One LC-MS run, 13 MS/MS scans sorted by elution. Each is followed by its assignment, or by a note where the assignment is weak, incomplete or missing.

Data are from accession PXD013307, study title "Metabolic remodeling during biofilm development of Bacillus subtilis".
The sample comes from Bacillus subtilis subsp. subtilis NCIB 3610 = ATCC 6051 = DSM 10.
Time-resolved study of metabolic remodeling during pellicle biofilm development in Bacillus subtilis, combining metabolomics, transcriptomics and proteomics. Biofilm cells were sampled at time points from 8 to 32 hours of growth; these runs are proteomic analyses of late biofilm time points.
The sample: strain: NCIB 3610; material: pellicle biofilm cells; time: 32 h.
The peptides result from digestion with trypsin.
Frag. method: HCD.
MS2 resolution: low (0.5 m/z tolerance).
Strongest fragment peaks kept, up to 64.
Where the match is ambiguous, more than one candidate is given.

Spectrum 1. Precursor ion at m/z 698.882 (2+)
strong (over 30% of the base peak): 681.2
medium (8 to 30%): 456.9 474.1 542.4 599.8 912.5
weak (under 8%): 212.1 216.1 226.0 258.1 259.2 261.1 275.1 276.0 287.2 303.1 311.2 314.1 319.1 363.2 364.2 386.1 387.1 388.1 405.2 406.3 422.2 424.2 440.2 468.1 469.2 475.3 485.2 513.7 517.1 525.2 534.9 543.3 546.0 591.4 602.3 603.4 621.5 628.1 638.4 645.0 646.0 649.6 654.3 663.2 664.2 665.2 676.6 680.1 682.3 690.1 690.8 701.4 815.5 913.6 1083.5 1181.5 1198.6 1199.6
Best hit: VVN[Deamidated]GNPNVKPTTR
Certainty: 0.99
Elemental formula: C59H101N19O20 | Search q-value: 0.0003 | Neutral mass: 1395.749 Da
Peak assignments: y4 at 474.1 | y11(2+) at 599.8 | y8 at 912.5 | y8(2+) at 456.9 | y10(2+) at 542.4 | y11 at 1198.6 | y8 M+1 at 913.6 | y5 at 602.3 | y11 M+1 at 1199.6 | y4 M+1 at 475.3 | y6 at 701.4 | y7 at 815.5 | y5 M+1 at 603.4

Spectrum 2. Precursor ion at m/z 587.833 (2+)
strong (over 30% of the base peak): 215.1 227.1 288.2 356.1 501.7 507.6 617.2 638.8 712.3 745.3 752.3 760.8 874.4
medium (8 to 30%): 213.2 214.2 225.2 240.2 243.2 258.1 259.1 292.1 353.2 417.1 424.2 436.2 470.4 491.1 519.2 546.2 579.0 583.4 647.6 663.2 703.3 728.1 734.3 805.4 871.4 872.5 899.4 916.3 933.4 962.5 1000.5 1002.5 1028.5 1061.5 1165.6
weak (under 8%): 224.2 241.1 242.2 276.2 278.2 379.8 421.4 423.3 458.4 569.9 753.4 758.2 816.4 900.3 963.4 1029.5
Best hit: IVTRPANFEK
Certainty: 0.99
Elemental formula: C53H87N15O15 | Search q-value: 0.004 | Neutral mass: 1173.651 Da | Termini: one end was not made by the enzyme
Peak assignments: b7 at 752.3 | parent-18(2+) at 579.0 | y6(2+) at 353.2 | b9 at 1028.5 | y2-18 at 258.1 | y8 at 962.5 | b8 at 899.4 | b7-18 at 734.3 | y4-18 at 519.2 | b4 at 470.4 | b2 at 213.2 | y9 at 1061.5 | b9 M+1 at 1029.5 | y3 at 423.3 | y8 M+1 at 963.4 | b7 M+1 at 753.4 | b8 M+1 at 900.3 | y2 at 276.2

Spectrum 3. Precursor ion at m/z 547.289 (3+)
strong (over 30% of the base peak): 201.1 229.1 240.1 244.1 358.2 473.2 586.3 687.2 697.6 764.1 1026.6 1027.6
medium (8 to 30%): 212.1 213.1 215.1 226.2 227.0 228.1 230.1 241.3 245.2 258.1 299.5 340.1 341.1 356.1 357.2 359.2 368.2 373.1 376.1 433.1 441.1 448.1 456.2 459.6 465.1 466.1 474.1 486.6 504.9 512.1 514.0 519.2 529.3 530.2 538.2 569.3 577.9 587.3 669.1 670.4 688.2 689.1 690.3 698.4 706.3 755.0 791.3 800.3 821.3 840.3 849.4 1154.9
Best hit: LDQEKPELTLDNPK
Certainty: 0.99
Elemental formula: C71H118N18O26 | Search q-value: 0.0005 | Neutral mass: 1638.845 Da | Termini: one end was not made by the enzyme
Peak assignments: y9 at 1026.6 | y2 at 244.1 | y13(2+) at 764.1 | y6 at 687.2 | y9 M+1 at 1027.6 | a2 at 201.1 | y5 at 586.3 | y3 at 358.2 | b2 at 229.1 | y4 at 473.2 | y2-18 at 226.2 | y10(2+) at 577.9 | b3-17 or y3-18 at 340.1 | y7 at 800.3 | b7 at 840.3 | y9(2+) at 514.0 | y6 M+1 at 688.2 | y8-18(2+) or y4-17 at 456.2 | y12(2+) at 706.3 | y5 M+1 at 587.3 | y3 M+1 at 359.2 | y4 M+1 at 474.1

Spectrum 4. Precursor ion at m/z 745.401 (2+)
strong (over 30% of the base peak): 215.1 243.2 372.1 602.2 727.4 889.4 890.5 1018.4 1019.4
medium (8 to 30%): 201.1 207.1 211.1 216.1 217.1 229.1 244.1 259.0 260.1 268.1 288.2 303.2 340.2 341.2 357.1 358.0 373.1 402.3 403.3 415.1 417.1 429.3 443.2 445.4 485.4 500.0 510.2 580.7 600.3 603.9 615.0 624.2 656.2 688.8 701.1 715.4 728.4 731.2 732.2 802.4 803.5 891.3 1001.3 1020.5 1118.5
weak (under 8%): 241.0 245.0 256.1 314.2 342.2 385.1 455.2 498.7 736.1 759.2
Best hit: LEEVESAESIVKR selected as M+1
Certainty: 0.99
Elemental formula: C63H109N17O24 | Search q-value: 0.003 | Neutral mass: 1488.787 Da (M+1 peak)
Peak assignments: b2 at 243.2 | b3 at 372.1 | a2 at 215.1 | y8 at 889.4 | y5 at 602.2 | y9 at 1018.4 | b3 M+1 at 373.1 | y2 at 303.2 | y7 at 802.4 | a4 at 443.2 | y3 at 402.3 | y8(2+) at 445.4 | b5 at 600.3 | y3-17 at 385.1

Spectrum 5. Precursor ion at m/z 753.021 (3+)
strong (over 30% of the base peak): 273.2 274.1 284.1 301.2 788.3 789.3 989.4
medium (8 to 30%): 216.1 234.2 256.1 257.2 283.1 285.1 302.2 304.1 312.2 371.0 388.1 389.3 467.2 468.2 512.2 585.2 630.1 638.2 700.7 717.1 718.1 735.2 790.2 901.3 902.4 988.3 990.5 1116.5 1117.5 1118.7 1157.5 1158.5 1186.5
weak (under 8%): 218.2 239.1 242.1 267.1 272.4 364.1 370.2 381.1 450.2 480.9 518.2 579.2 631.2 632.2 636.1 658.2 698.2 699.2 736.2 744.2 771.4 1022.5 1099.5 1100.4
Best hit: SQNDSGHFLISEENWSLHR selected as M+1
Certainty: 0.65
Neutral mass: 2256.041 Da (M+1 peak)
Peak assignments: b2 at 216.1 | y4 at 512.2 | b11 at 1186.5 | y9 at 1157.5 | y2 at 312.2 | b12(2+) at 658.2 | b10 at 1099.5 | y9(2+) at 579.2 | y10(2+) at 636.1

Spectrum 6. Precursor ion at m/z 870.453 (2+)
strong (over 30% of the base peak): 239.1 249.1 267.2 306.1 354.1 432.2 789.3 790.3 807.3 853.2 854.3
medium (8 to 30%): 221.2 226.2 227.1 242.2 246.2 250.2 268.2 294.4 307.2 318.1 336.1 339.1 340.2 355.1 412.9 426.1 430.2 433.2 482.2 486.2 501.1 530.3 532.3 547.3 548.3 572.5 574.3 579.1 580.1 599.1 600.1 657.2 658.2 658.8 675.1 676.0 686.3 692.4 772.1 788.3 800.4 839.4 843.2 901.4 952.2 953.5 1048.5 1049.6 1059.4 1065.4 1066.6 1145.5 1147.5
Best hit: HESPQIFIIQN[Deamidated]GEVK
Certainty: 0.95
Elemental formula: C78H122N20O25 | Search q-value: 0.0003 | Neutral mass: 1738.891 Da
Peak assignments: b2 at 267.2 | b3 at 354.1 | y4 at 432.2 | a2 at 239.1 | b2-18 at 249.1 | y5 at 547.3 | y2 at 246.2 | y7 at 788.3 | b6 at 692.4 | b7 at 839.4 | b3-18 at 336.1 | y9 at 1048.5 | y8 at 901.4 | y5 M+1 at 548.3 | b5 at 579.1 | y5-17 at 530.3

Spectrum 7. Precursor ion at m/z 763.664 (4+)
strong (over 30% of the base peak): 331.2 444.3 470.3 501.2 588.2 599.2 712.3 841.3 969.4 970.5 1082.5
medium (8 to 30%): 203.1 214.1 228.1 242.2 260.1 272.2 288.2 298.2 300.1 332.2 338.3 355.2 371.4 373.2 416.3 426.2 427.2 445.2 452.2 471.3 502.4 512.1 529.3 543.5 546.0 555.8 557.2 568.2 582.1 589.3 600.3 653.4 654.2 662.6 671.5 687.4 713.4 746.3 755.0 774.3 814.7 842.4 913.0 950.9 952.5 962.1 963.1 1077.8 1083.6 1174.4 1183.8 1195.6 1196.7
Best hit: TTLNINIKTEPFSLHPGLANDSVSGGVIR selected as M+1
Certainty: 0.85
Elemental formula: C134H220N38O43 | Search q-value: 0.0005 | Neutral mass: 3050.627 Da (M+1 peak)
Peak assignments: y6 at 588.2 | y4 at 444.3 | y5 at 501.2 | b2 at 203.1 | y7 at 687.4 | y6 M+1 at 589.3 | y14(2+) at 671.5 | y19(2+) at 962.1 | y4 M+1 at 445.2 | y8 at 774.3 | b3-18 at 298.2 | y4-18 at 426.2 | y2 at 288.2

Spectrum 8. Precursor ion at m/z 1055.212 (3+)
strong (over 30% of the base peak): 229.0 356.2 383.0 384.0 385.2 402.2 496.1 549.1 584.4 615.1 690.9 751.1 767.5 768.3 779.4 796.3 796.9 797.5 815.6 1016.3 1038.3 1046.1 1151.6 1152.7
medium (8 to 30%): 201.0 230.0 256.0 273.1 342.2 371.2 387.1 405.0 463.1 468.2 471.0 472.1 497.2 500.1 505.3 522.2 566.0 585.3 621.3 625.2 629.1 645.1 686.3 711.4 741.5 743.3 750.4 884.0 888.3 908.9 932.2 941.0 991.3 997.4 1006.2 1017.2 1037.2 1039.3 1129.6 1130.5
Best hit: DGTQINLHHLIQEEPGPMLEIPNSLHTK selected as M+2
Certainty: 0.85
Elemental formula: C138H221N39O44S | Neutral mass: 3162.614 Da (M+2 peak)
Peak assignments: y7 at 796.3 | y14(2+) at 767.5 | y9 at 1038.3 | y3 at 385.2 | b4 at 402.2 | y10 at 1151.6 | b9 or y27(3+) at 1016.3 | b10 at 1129.6 | b3-18 at 256.0 | y9 M+1 at 1039.3 | b13(2+) at 750.4 | b6 at 629.1 | b18(2+) or b27(3+) at 1006.2 | b10 M+1 at 1130.5

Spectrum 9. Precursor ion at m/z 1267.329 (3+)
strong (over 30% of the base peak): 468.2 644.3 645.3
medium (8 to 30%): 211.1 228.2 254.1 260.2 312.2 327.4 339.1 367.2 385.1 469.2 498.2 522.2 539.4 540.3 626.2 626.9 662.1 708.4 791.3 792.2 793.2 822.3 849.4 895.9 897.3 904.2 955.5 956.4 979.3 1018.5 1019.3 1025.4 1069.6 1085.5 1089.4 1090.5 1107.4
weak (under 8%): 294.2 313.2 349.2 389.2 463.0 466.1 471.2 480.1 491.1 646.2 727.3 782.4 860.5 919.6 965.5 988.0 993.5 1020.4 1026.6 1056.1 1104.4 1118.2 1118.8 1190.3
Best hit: VKPLTPPDRPVLSIEFANYGQAEWANLM[Oxidation]PGTEIK selected as M+2
Certainty: 0.85
Elemental formula: C173H269N43O51S | Neutral mass: 3798.965 Da (M+2 peak)
Peak assignments: y6 at 644.3 | y6 M+1 at 645.3 | b5-17 at 522.2 | b2 at 228.2 | y7 at 791.3 | y10 at 1089.4 | b7(2+) at 367.2 | y10 M+1 at 1090.5 | y9 at 1018.5 | y6-18 at 626.2 | y2 at 260.2 | y8 or b24(3+) at 904.2 | b19(2+) or y19-18(2+) at 1069.6 | b5 at 539.4 | y7 M+1 at 792.2 | y3 at 389.2 | b18(2+) at 988.0

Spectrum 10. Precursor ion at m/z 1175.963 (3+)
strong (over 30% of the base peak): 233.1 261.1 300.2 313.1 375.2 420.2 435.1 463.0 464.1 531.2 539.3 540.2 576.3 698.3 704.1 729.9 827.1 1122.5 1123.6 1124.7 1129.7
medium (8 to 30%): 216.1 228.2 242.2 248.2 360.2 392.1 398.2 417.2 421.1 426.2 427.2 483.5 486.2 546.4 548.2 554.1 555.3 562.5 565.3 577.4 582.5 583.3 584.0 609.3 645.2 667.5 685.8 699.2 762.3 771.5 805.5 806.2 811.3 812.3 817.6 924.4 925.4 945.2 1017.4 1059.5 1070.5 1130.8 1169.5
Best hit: AIDYLKPGSAIINTTSINPYVGNPTLIDYTATK selected as M+1
Certainty: 0.80
Neutral mass: 3524.867 Da (M+1 peak)
Peak assignments: y10 at 1122.5 | y10 M+1 at 1123.6 | b4 or y8(2+) at 463.0 | b5 at 576.3 | y15(2+) at 827.1 | b11 at 1129.7 | y6 at 698.3 | b6 at 704.1 | b3 at 300.2 | b14(2+) at 729.9 | y4 at 420.2 | y7 at 811.3 | y5 at 583.3 | y8 at 924.4 | b11 M+1 at 1130.8 | b11(2+) or y5-18 at 565.3 | y2 at 248.2 | b5 M+1 at 577.4 | y8 M+1 at 925.4

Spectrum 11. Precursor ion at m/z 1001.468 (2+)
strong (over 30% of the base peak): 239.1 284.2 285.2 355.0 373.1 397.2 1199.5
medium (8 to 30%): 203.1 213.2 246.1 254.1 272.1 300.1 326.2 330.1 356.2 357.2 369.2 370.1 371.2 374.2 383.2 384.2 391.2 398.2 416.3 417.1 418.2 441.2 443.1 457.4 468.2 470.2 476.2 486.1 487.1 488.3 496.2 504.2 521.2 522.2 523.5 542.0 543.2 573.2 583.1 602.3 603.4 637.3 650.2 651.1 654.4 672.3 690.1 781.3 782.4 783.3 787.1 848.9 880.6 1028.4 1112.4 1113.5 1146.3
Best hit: N[Deamidated]SSTIDALSTMVMEGSMVK
Certainty: 0.95
Elemental formula: C81H140N20O32S3 | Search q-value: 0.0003 | Neutral mass: 2000.921 Da
Peak assignments: b4-18 at 373.1 | y11 at 1199.5 | y5 at 521.2 | b5-17 at 487.1 | b3-18 at 272.1 | b5-18 at 486.1 | y2 at 246.1 | y6 at 650.2 | y7 at 781.3 | b2 at 203.1 | b4 at 391.2 | y10 at 1112.4 | b4-18 M+1 at 374.2 | a5 at 476.2 | b5 at 504.2

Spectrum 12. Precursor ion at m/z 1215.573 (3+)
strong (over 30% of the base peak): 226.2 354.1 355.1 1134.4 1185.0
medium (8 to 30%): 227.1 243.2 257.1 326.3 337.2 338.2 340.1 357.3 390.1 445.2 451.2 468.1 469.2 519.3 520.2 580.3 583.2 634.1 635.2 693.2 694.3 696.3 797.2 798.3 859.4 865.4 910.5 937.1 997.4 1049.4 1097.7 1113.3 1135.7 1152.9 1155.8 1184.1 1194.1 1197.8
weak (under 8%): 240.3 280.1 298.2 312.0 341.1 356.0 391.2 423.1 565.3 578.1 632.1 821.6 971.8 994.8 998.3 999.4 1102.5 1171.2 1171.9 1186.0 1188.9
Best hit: PQQPEIQDIYPLSFMQEGM[Oxidation]LFHSLYDEQSR selected as M+2
Certainty: 0.50
Other candidates: PQQPEIQDIYPLSFM[Oxidation]QEGMLFHSLYDEQSR selected as M+2 [0.35]
The doubt is over which residue is modified.
Neutral mass: 3643.697 Da (M+2 peak)
Peak assignments (top candidate): b3 at 354.1 | b2 at 226.2 | y9 at 1134.4 | y4 at 519.3 | y8 at 997.4 | y5 at 634.1 | b6 at 693.2 | y3 at 390.1 | y6 at 797.2 | b5 at 580.3 | y7 at 910.5 | b3-17 at 337.2 | b4 at 451.2 | y21(3+) at 865.4 | b9 at 1049.4 | a4 at 423.1 | y8 M+1 at 998.3

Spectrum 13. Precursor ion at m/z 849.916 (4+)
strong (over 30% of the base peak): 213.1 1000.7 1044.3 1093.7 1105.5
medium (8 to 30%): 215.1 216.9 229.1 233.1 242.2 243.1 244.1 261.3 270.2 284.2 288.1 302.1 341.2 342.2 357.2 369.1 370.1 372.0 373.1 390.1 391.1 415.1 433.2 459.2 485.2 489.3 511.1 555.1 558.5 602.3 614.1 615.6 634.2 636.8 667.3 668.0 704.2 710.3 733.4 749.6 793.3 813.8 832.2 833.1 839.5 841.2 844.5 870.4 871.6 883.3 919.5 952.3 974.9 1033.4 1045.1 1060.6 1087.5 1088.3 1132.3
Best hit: VLEFFSIDC[Carbamidomethyl]VVSPYIEEYTGHLYSDTRR selected as M+1
Certainty: 0.99
Elemental formula: C154H227N37O48S | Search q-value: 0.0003 | Neutral mass: 3395.635 Da (M+1 peak)
Peak assignments: y16(2+) at 1000.7 | y17(2+) at 1044.3 | y18(2+) at 1093.7 | b2 at 213.1 | y12(2+) at 749.6 | b3 at 342.2 | y5 at 634.2 | y14(2+) at 870.4 | y15(2+) at 952.3 | b4 at 489.3